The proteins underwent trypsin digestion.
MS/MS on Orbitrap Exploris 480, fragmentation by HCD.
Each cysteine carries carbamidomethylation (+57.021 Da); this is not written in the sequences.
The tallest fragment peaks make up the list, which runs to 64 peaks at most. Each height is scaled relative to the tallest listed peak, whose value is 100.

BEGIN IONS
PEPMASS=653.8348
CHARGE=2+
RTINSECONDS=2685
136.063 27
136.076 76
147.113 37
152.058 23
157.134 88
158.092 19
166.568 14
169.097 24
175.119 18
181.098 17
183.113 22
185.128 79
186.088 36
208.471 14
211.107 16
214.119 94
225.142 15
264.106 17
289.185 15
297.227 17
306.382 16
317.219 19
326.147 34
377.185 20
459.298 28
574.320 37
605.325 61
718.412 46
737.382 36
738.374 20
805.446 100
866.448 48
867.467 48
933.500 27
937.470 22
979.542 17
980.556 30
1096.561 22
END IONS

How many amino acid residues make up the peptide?
It contains 13 residues.

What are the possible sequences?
{"ALANAEYN[+0.9840]GLAAK": "almost certain"}

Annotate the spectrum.
136.08 = imm Y, 147.11 = y1, 157.13 = a2, 185.13 = b2, 289.19 = y3, 459.30 = y5, 574.32 = y6, 737.38 = y7, 937.47 = y9